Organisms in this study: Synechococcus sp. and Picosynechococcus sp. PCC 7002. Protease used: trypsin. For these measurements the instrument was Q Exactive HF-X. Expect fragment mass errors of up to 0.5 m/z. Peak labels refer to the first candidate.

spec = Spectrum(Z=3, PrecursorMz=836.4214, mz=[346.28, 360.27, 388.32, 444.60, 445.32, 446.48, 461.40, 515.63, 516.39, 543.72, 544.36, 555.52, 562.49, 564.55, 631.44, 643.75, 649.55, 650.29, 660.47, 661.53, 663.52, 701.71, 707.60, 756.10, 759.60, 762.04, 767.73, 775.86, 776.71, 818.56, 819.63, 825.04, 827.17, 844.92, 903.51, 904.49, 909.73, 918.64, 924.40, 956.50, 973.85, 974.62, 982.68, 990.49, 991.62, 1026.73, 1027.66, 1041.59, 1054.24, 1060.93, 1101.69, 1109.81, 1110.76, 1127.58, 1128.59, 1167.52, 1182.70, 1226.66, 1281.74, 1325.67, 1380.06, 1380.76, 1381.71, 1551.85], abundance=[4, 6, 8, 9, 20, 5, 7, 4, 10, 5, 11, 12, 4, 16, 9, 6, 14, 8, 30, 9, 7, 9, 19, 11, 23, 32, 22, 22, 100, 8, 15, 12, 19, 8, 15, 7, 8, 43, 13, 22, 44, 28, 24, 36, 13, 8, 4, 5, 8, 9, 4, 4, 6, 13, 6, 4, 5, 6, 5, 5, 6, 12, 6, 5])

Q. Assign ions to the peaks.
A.
660.47,y6
903.51,y8 +QD
990.49,y9 +S
1127.58,y10 +H
564.55,y10(2+)
1226.66,y11 +V
1325.67,y12 +V
663.52,y12(2+)
1551.85,y14 +PE
776.71,y14(2+)
844.92,y15(2+) +H
918.64,y16(2+) +F
982.68,y17(2+) +Q
1060.93,y19(2+) +GV
707.60,y19(3+)
762.04,y20(3+) +Y
445.32,b4
544.36,b5 +V
956.50,b8 +QFH
1182.70,b10 +PE
1281.74,b11 +V
1380.76,b12 +V
759.60,b13(2+) +H
924.40,b16(2+) +SQD
1054.24,b19(2+) +GMA
1110.76,b20(2+) +L
909.73,y16-H2O(2+)
1101.69,b20-H2O(2+)
360.27,a3
446.48,b4 iso1
661.53,y6 iso1
904.49,y8 iso1
991.62,y9 iso1
1128.59,y10 iso1
1381.71,b12 iso1

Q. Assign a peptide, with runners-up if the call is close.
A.
  [-17.0265]-QLYGVQFHPEVVHSQDGMALIR	99%

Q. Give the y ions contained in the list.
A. y6, y8, y9, y10, y11, y12, y14, y15, y16, y17, y19 and y20.

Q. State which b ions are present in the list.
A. b4, b5, b8, b10, b11, b12, b13, b16, b19 and b20.